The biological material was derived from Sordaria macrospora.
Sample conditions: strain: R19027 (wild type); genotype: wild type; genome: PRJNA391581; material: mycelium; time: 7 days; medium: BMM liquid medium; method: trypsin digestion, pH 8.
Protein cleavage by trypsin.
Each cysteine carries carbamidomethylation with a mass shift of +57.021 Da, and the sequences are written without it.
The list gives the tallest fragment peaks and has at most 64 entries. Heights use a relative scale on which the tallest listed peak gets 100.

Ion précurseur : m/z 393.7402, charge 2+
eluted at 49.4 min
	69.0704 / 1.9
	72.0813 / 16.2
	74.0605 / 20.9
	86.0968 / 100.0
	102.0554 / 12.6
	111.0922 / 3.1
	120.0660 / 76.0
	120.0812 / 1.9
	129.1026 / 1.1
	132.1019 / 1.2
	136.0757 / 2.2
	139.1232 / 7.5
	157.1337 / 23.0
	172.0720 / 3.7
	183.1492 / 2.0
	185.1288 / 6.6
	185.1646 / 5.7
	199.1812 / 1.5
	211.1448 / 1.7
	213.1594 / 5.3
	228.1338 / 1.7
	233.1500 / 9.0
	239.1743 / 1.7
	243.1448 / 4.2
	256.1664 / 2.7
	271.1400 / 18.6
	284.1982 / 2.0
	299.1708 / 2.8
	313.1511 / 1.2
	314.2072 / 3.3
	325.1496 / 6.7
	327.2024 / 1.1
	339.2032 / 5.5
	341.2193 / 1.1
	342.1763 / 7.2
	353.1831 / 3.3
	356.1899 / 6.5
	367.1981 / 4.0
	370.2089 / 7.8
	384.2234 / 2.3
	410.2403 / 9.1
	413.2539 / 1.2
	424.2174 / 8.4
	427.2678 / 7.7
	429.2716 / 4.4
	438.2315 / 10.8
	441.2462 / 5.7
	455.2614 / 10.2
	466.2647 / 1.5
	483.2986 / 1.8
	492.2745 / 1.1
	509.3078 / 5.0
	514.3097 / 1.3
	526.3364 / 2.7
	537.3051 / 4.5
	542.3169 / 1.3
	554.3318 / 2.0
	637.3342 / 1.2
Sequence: NLAALALT
Probability correct: 0.99
PTMs: none | Formula: C35H63N9O11 | Mass error: +1.5 ppm | Explained intensity: 60% | Cleavages seen: 6 of 7 | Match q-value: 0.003 | Organism: Sordaria macrospora | Specificity: one end was not made by the enzyme
Annotated peaks:
- T immonium, 74.0605
- L/I immonium, 86.0968
- y1-H2O, 102.0554
- y1, 120.0660
- LA-CO internal, 157.1337
- LA internal, 185.1288
- b2, 228.1338
- y2, 233.1500
- LAA internal, 256.1664
- b3, 299.1708
- AALA internal, 327.2024
- b4-NH3, 353.1831
- b4, 370.2089
- b5-NH3, 466.2647
- b5, 483.2986
- a6, 526.3364
- b6-NH3, 537.3051
- b6, 554.3318